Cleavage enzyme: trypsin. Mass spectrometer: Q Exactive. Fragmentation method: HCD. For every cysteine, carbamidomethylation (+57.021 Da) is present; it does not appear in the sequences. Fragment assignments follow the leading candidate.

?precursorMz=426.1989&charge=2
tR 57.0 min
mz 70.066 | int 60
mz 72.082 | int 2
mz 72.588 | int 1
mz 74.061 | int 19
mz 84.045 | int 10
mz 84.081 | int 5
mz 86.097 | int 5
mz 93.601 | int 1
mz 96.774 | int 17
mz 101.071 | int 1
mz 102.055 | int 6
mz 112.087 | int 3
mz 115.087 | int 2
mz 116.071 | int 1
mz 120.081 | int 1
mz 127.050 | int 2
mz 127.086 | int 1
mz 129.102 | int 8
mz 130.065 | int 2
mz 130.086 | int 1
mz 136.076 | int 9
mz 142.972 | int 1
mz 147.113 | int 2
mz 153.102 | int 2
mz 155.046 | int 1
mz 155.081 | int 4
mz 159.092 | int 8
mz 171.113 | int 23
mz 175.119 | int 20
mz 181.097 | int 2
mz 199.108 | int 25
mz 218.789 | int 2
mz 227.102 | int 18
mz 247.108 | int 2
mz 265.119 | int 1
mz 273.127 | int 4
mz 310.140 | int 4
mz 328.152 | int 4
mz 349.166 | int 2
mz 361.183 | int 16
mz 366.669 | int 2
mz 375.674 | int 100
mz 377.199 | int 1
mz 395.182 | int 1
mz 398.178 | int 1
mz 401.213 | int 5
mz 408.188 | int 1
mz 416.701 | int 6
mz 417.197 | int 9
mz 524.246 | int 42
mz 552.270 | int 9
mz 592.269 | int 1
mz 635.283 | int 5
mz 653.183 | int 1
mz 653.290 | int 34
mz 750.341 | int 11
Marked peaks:
y1 +R	175.119
y3 +GE	361.183
y4 +Y	524.246
y5 +E	653.290
y6 +P	750.341
y6^2	375.674
b2 +TP	199.108
b3 +E	328.152
y5-H2O	635.283
y6-H2O^2	366.669
b2-H2O	181.097
b3-H2O	310.140
a1	74.061
a2	171.113
precursor-H2O^2	417.197
internal PE	227.102
immonium P	70.066
immonium E-H2O	84.045
immonium E	102.055
immonium R-NH3	112.087
immonium Y	136.076
Hits:
- TPEYGER: 99%
Calculated mass: 850.3821 Da
Error: +1.3 ppm
Share of listed intensity explained: 80%
Bond coverage: 5 of 6
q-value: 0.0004
Precursor neutral mass: 850.383 Da
Residues whose order the peaks leave open: G5-E6